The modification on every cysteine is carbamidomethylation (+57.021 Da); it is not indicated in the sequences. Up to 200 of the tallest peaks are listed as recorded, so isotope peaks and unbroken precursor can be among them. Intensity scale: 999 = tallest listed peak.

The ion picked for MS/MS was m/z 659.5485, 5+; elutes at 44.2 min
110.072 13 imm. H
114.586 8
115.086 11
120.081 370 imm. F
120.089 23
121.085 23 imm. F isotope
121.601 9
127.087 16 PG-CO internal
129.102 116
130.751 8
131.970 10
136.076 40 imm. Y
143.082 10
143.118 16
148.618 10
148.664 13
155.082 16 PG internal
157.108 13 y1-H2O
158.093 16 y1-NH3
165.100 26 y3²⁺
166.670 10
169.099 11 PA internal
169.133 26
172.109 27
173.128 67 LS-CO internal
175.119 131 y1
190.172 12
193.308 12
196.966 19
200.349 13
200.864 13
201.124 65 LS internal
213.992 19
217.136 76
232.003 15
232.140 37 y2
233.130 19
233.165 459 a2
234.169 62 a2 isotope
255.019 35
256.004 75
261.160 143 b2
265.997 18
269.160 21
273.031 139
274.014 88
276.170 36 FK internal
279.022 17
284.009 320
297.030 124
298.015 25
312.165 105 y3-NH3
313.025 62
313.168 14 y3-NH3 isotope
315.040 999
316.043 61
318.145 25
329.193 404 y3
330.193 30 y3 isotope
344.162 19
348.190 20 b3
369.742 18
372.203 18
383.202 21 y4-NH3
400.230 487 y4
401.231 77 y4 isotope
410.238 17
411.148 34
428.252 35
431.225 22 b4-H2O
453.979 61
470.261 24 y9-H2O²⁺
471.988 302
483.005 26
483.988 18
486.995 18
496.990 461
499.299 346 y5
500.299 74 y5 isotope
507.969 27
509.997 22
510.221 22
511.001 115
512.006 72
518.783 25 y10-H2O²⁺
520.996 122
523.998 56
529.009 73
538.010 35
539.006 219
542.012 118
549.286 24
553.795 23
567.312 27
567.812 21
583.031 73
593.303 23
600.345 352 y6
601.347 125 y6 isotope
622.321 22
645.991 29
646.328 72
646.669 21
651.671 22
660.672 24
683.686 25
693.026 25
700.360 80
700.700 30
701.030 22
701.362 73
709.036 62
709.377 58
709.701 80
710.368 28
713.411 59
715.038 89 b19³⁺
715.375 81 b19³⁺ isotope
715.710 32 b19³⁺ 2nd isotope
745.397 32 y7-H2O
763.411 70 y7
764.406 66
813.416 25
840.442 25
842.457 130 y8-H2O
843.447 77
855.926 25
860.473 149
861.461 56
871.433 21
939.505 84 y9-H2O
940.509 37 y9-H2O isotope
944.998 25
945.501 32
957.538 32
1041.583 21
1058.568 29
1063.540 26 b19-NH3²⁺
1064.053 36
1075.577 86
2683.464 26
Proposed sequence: FLSTFKPPAYEDVVHRPGTPPPPYTVAPGR
Confidence: 90%
Mass error: +0.8 ppm
Backbone bonds with an ion: 10 of 29
Source protein: WW domain-binding protein 1 (WBP1, Q96G27)
Observed mass: 3292.706 Da
Order not fixed by the main ion series: F1-L2, T4-T19

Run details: The sample originates from Homo sapiens. Peptides were produced with trypsin as the protease. Fragmentation = HCD.